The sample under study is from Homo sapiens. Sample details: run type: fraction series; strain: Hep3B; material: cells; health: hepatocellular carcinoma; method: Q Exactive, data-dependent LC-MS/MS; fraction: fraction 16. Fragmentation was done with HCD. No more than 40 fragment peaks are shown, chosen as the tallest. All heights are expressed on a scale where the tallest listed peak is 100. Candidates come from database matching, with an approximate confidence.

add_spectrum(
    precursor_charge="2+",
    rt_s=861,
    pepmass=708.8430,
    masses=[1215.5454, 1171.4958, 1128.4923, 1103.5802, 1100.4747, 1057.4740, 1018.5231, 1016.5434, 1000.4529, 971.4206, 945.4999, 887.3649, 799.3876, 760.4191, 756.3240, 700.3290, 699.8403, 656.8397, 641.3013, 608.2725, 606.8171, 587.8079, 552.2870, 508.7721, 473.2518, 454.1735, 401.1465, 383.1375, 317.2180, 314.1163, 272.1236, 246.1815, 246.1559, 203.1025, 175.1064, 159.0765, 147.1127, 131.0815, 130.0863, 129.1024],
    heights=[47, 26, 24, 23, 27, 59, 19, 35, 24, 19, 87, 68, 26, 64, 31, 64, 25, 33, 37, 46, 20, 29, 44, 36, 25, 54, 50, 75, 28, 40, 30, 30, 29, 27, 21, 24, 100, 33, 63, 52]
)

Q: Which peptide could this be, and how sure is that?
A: (-17.03)-QMASAGQGKEEAVK
Estimated probability: 99%
Other contenders: nothing close

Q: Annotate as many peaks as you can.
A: y1+ +K (147.11), y2+ +V (246.18), y3+ +A (317.22), y7+ (760.42), y9+ +GQ (945.50), y9++ (473.25), y10+ +A (1016.54), y10++ (508.77), y11+ +S (1103.58), y11++ (552.29), y12++ +A (587.81), b3+ +(-17.03)-QMA (314.12), b4+ +S (401.15), b10+ (971.42), b11+ +E (1100.47), b12+ +A (1171.50), y1-H2O+ (129.10), y1-NH3+ (130.09), b4-H2O+ (383.14), b5-H2O+ (454.17), precursor-H2O++ (699.84), precursor-NH3++ (700.33), int. AS-CO (131.08), int. AS (159.08)
Probably mixed in: TTSAGIMDHEEAR, charge 2, m/z 709.32; its peaks: b2+ (203.10), y2+ (246.16), y5+ (641.30), y6+ (756.32), y7+ (887.36), y8+ (1000.45), y9+ (1057.47), y11+ (1215.55)